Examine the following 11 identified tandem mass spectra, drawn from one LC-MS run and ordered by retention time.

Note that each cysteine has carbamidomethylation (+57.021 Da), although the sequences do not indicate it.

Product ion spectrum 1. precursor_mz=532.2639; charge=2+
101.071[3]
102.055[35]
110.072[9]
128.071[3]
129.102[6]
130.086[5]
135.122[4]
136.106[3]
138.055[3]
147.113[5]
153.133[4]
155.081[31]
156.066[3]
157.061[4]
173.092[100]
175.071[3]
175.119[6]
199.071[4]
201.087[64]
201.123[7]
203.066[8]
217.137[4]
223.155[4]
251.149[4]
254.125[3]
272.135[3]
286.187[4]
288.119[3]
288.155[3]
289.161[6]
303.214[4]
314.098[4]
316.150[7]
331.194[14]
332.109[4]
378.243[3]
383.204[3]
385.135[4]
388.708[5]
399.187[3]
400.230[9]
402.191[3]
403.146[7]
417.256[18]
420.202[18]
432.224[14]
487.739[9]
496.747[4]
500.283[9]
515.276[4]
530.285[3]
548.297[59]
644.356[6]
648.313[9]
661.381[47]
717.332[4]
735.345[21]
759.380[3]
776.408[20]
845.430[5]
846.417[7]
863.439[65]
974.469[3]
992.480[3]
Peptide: AESDIMNRK, 0.99
Marked peaks: {"a2": 173.092, "y7": 863.439, "b2": 201.087, "y4": 548.297, "y5": 661.381, "E immonium": 102.055, "y6": 776.408, "y3": 417.256, "y7^2": 432.224, "y5^2": 331.194, "y8-H2O^2": 487.739, "y3-NH3": 400.230, "int SD": 203.066, "b4": 403.146, "int SDI": 316.150, "y7-NH3": 846.417, "y1-H2O": 129.102, "y5-NH3": 644.356, "y6^2": 388.708, "y1": 147.113, "y7-H2O": 845.430, "y1-NH3": 130.086, "b4-H2O": 385.135, "y2": 303.214, "int IMNR": 515.276, "int ESD": 332.109, "int ESD-H2O": 314.098, "y2-NH3": 286.187, "y8^2": 496.747, "b3": 288.119, "int SD-CO": 175.071, "int MNR": 402.191, "y4-H2O": 530.285, "y8": 992.480, "y8-H2O": 974.469, "y6-NH3": 759.380}

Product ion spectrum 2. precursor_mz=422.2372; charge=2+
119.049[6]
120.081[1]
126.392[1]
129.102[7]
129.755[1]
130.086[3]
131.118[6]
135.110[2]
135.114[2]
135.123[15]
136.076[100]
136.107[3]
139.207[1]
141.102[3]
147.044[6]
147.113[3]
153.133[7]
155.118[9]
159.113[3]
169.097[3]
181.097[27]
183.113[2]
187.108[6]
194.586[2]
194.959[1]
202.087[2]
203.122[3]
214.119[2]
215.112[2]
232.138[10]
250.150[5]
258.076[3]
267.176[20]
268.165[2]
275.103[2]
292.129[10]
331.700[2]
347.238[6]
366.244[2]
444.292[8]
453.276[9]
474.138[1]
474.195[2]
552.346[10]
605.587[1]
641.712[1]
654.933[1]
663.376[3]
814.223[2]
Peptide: YQVSVNK[+6.0201], 0.99
Marked peaks: {"Y immonium": 136.076, "y2": 267.176, "y1-H2O": 135.123, "b2": 292.129, "y5": 552.346, "y4": 453.276, "y1": 153.133, "int VS": 187.108, "y2-NH3": 250.150, "y6-NH3": 663.376, "int VS-CO": 159.113, "int VS-H2O": 169.097, "y1-NH3": 136.107, "y5-NH3^2": 268.165, "y6-H2O^2": 331.700, "y3": 366.244, "int VN": 214.119, "b2-NH3": 275.103}

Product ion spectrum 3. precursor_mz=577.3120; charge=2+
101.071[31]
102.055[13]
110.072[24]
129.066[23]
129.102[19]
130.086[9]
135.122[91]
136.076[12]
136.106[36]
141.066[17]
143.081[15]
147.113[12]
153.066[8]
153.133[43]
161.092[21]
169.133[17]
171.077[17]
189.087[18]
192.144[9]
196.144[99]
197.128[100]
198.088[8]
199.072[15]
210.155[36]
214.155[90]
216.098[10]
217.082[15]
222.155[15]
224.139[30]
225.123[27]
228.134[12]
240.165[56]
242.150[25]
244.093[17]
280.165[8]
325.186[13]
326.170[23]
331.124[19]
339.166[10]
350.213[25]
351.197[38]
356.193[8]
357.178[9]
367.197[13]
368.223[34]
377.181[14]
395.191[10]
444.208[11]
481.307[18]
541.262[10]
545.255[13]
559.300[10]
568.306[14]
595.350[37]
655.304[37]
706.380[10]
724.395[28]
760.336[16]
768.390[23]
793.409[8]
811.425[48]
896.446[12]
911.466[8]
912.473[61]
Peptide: QLTSENLQSK[+6.0201], 0.99
Marked peaks: {"y1-H2O": 135.122, "a2": 214.155, "y8": 912.473, "y2": 240.165, "y7": 811.425, "y1": 153.133, "y3-NH3": 351.197, "b6-H2O": 655.304, "y5": 595.350, "y1-NH3": 136.106, "y3": 368.223, "a1": 101.071, "b2-H2O": 224.139, "y6": 724.395, "b2-NH3": 225.123, "y3-H2O": 350.213, "b2": 242.150, "b3-NH3": 326.170, "b7-H2O": 768.390, "int TS-CO": 161.092, "int SEN": 331.124, "y4": 481.307, "int TS": 189.087, "int EN": 244.093, "int TS-H2O": 171.077, "int SE-H2O": 199.072, "int SE": 217.082, "y2-H2O": 222.155, "parent-H2O^2": 568.306, "b3-H2O": 325.186, "E immonium": 102.055, "int NL": 228.134, "b8-H2O": 896.446, "int SENL": 444.208, "int ENL-H2O": 339.166, "b5-H2O": 541.262, "y6-H2O": 706.380, "int QS": 216.098, "int ENL": 357.178, "int QS-H2O": 198.088, "int NLQ": 356.193, "y7-H2O": 793.409}

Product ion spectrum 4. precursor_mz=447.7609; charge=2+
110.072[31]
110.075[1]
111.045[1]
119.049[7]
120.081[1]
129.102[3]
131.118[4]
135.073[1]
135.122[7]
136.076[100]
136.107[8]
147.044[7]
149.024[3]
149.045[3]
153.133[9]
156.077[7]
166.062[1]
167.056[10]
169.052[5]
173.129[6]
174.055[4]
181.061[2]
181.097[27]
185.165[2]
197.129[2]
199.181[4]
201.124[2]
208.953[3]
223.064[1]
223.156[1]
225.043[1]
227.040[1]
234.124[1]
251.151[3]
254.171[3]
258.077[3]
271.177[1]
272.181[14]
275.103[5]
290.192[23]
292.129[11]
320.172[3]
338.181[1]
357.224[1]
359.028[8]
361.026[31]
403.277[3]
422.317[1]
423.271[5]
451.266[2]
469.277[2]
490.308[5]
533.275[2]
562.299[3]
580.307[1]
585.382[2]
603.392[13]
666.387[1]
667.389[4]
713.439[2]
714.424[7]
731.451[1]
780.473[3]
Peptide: YQLSIHK[+6.0201], 0.99
Marked peaks: {"Y immonium": 136.076, "H immonium": 110.072, "y2": 290.192, "y2-H2O": 272.181, "y5": 603.392, "b2": 292.129, "y1": 153.133, "y1-NH3": 136.107, "y6-NH3": 714.424, "y1-H2O": 135.122, "int LS-CO": 173.129, "y4": 490.308, "b2-NH3": 275.103, "int IH": 251.151, "int SIH-H2O": 320.172, "y3": 403.277, "y5-H2O": 585.382, "y6-H2O": 713.439, "int LSIH": 451.266, "int LS": 201.124, "y6": 731.451, "int SIH": 338.181, "y6-H2O^2": 357.224, "int IH-CO": 223.156}

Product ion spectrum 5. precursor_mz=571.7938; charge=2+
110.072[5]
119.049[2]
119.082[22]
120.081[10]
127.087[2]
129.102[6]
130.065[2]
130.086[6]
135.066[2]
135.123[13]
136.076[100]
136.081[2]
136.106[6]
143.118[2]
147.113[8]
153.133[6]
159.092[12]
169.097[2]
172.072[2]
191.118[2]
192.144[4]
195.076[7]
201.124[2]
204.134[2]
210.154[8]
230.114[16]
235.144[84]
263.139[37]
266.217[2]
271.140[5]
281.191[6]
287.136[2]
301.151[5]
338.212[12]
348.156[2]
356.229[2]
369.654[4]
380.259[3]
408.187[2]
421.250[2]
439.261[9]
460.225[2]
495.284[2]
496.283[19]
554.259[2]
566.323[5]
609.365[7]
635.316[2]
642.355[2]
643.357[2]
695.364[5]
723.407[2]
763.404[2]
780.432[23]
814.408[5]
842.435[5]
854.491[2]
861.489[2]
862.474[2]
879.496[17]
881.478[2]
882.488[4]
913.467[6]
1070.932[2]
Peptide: TQAFEADNLK[+6.0201], 0.90
Marked peaks: {"b2": 230.114, "y1-H2O": 135.123, "F immonium": 120.081, "y1": 153.133, "y8": 913.467, "y1-NH3": 136.106, "b3": 301.151, "y5": 566.323, "y6": 695.364, "y7": 842.435, "y3": 380.259, "y2": 266.217, "y4": 495.284}

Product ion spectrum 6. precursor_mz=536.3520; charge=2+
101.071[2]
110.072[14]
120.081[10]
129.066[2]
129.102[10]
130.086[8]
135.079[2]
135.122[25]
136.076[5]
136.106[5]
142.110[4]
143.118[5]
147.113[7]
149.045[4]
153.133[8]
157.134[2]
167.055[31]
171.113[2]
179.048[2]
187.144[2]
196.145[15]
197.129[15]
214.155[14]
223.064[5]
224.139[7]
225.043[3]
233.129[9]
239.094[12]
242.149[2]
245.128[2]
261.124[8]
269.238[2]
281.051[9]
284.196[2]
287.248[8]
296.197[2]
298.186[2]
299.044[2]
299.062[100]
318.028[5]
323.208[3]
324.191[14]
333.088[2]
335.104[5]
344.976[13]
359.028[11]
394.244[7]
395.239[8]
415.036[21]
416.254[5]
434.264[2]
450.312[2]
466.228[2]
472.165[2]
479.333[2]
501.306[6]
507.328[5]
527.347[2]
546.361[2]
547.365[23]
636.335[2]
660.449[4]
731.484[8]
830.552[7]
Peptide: QLVALPYK[+6.0201]K[+6.0201], 0.99
Marked peaks: {"y1-H2O": 135.122, "y4": 547.365, "a2": 214.155, "b3-NH3": 324.191, "y6": 731.484, "int PYK[+6.0201]": 395.239, "y2": 287.248, "y1": 153.133, "b2-H2O": 224.139, "y7": 830.552, "b4-H2O": 394.244, "b5-H2O": 507.328, "y1-NH3": 136.106, "Y immonium": 136.076, "y5": 660.449, "b3-H2O": 323.208, "b2": 242.149, "a1": 101.071, "parent-H2O^2": 527.347, "y3": 450.312, "y2-H2O": 269.238, "int LVA": 284.196}

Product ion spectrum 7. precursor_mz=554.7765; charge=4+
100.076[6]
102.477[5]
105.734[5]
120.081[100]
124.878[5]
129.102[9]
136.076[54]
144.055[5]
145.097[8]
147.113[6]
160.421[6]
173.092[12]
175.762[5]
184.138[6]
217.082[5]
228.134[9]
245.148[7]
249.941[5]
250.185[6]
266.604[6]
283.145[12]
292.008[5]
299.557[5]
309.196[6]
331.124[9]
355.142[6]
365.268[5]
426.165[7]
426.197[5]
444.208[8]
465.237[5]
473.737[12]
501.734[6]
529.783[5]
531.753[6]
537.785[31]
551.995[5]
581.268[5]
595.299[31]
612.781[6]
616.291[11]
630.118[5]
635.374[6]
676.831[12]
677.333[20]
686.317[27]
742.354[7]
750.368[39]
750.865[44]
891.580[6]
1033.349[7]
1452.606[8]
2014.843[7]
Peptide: ATSENLVFYDENVDRASRK selected as M+2, 0.90
Marked peaks: {"F immonium": 120.081, "Y immonium": 136.076, "y12^2 13C": 750.865, "y12^2": 750.368, "y9^2": 537.785, "y10^2": 595.299, "y11^2 13C": 677.333, "y11^2": 676.831, "b2": 173.092, "b6": 616.291, "int NL": 228.134, "int SEN": 331.124, "y1-H2O": 129.102, "int SENL": 444.208, "a2": 145.097, "int FYD": 426.165, "y5^2": 309.196, "y1": 147.113, "int SE": 217.082}

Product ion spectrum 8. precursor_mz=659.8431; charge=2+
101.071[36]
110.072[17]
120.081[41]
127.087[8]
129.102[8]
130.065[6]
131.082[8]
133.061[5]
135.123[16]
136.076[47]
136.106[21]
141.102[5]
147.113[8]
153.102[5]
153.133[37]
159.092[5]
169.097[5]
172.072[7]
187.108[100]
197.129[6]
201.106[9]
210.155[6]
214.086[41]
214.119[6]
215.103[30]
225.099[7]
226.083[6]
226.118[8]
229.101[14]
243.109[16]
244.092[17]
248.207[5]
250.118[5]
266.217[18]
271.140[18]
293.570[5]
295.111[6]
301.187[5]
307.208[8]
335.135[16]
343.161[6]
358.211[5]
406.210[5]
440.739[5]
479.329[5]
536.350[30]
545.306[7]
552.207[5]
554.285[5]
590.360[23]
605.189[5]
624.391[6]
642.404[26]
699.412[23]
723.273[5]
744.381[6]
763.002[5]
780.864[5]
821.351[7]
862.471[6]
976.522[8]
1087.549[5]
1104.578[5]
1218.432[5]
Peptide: DVQNYYGNVLK[+6.0201], 0.99
Marked peaks: {"a2": 187.108, "Y immonium": 136.076, "y1": 153.133, "Q immonium": 101.071, "b2": 215.103, "y5": 536.350, "y6": 699.412, "y1-NH3": 136.106, "y2": 266.217, "int GNV": 271.140, "int YGN": 335.135, "int QN": 243.109, "y1-H2O": 135.123, "y8": 976.522, "int GN": 172.072, "int NV": 214.119, "b3": 343.161, "y7": 862.471, "y9": 1104.578, "y9-NH3": 1087.549, "y4": 479.329, "y2-H2O": 248.207}

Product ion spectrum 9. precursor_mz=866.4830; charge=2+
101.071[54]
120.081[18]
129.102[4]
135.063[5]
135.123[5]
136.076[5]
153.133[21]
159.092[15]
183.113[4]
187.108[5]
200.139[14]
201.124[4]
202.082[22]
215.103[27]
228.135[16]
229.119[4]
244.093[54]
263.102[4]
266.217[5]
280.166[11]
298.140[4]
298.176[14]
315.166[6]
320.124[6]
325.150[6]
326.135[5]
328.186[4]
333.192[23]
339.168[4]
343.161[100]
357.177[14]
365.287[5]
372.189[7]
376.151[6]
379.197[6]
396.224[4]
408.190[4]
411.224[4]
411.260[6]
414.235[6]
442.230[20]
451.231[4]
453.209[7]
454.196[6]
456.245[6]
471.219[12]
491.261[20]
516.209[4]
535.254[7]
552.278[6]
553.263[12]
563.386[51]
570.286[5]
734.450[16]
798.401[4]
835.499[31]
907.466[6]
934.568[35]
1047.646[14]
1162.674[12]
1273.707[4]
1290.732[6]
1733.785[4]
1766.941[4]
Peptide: VDQVQDIVTGNPTVIK[+6.0201], 0.99
Marked peaks: {"b3": 343.161, "int DQ": 244.093, "Q immonium": 101.071, "y5": 563.386, "y9": 934.568, "y8": 835.499, "b2": 215.103, "y1": 153.133, "b4": 442.230, "y7": 734.450, "int QV": 228.135, "int PTV": 298.176, "y10": 1047.646, "int QDI": 357.177, "int QV-CO": 200.139, "b5-NH3": 553.263, "y11": 1162.674, "int DQVQ": 471.219, "int PTV-H2O": 280.166, "int VTGN": 372.189, "int VQDI": 456.245, "b5-H2O": 552.278, "int PTVI": 411.260, "a4": 414.235, "y12": 1290.732, "a3": 315.166, "b3-H2O": 325.150, "y1-H2O": 135.123, "b3-NH3": 326.135, "y3": 365.287, "y2": 266.217, "b5": 570.286, "a2": 187.108, "int DI": 229.119, "y12-NH3": 1273.707, "int VT": 201.124, "int DIV": 328.186, "b7": 798.401, "int VT-H2O": 183.113}

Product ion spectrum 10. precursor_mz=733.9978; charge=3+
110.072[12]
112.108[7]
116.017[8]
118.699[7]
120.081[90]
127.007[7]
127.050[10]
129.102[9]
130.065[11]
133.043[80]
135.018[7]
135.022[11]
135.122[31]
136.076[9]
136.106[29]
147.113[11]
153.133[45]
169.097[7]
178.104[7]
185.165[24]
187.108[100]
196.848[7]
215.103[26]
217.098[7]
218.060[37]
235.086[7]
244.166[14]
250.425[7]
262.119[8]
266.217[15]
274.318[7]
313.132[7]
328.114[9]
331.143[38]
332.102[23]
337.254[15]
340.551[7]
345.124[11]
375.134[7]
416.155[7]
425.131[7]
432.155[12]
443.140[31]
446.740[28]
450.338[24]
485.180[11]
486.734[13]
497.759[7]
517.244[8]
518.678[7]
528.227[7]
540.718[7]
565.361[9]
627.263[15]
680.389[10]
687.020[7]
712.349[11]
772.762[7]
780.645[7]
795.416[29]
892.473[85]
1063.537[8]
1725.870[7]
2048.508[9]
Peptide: DVCGLCGNFNGNPDDDLALK[+6.0201], 0.99
Marked peaks: {"a2": 187.108, "F immonium": 120.081, "y8": 892.473, "C(cam) immonium": 133.043, "y1": 153.133, "int CGL": 331.143, "int CG": 218.060, "int PDDD": 443.140, "y1-H2O": 135.122, "y7": 795.416, "y1-NH3": 136.106, "y8^2": 446.740, "b2": 215.103, "y4": 450.338, "int CGN": 332.102, "y2": 266.217, "int PDDDLA": 627.263, "y3": 337.254, "b4": 432.155, "y6": 680.389, "y5": 565.361, "int PDD": 328.114, "int NF": 262.119, "y10": 1063.537, "b3": 375.134}

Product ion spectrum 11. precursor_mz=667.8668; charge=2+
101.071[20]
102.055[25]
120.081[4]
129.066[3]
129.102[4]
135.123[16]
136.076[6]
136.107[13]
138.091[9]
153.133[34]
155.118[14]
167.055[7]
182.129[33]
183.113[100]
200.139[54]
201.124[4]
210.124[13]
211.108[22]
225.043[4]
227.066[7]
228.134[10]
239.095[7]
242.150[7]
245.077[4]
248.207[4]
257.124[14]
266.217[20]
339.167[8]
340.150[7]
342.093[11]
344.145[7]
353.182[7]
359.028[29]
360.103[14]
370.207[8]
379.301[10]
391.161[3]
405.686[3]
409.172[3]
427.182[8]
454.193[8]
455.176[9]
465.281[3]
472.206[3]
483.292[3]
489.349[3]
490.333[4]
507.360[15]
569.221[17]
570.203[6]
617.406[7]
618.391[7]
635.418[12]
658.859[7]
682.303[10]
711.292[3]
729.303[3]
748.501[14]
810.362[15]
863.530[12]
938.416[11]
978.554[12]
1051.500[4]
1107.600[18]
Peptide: QVEDDIQQLLK[+6.0201], 0.99
Marked peaks: {"a2": 200.139, "y1": 153.133, "E immonium": 102.055, "b2-NH3": 211.108, "a1": 101.071, "y2": 266.217, "y9": 1107.600, "b5-H2O": 569.221, "y1-H2O": 135.123, "y4": 507.360, "b7-H2O": 810.362, "y6": 748.501, "int EDD": 360.103, "int QQ": 257.124, "b2-H2O": 210.124, "y1-NH3": 136.107, "y5": 635.418, "y8": 978.554, "y7": 863.530, "int EDD-H2O": 342.093, "b8-H2O": 938.416, "y3": 379.301, "b2": 228.134, "b6-H2O": 682.303, "b4-NH3": 455.176, "b3-H2O": 339.167, "int IQQ": 370.207, "b4-H2O": 454.193, "int IQ": 242.150, "y5-NH3": 618.391, "b3-NH3": 340.150, "parent-H2O^2": 658.859, "int VED": 344.145, "int ED-H2O": 227.066, "b5-NH3": 570.203, "y4-NH3": 490.333, "y2-H2O": 248.207, "b9-H2O": 1051.500, "int ED": 245.077, "int IQQL": 483.292, "b4": 472.206, "y4-H2O": 489.349}

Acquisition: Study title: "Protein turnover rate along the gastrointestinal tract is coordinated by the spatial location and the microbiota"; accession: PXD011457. Organism: Mus musculus. Proteolysis: trypsin. The peptide ions were fragmented by HCD.